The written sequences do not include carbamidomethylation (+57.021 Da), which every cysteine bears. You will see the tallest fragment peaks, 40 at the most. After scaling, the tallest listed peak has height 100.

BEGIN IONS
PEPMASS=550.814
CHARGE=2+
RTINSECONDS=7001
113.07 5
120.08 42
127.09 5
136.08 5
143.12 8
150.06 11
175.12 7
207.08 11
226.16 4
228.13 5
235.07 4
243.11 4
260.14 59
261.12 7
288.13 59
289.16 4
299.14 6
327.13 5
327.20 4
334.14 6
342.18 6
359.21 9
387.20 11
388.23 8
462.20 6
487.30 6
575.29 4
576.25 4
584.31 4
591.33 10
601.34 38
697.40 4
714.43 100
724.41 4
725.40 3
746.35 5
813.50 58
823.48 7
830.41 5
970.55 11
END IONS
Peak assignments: {"175.12": "y1 +R", "289.16": "y2 +N", "388.23": "y3 +V", "487.30": "y4 +V", "601.34": "y5 +N", "714.43": "y6 +I", "813.50": "y7 +V", "288.13": "b2 +[Delta:H(2)C(2)]-NF", "387.20": "b3 +V", "584.31": "y5-NH3", "697.40": "y6-NH3", "113.07": "a1", "260.14": "a2", "359.21": "a3", "228.13": "internal IN", "327.20": "internal VIN", "120.08": "immonium F"}
Rank 1: [Delta:H(2)C(2)]-NFVINVVNR
Reliability: fairly high, 85%
Modifications: an acetaldehyde adduct on the N-terminus; Explained intensity: 75%; Protein: Collagen alpha-2(VI) chain (COL6A2, P12110)

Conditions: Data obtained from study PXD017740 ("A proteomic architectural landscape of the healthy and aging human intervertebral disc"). The sample comes from Homo sapiens. Proteins were digested with trypsin. Setup: Orbitrap Fusion Lumos, HCD.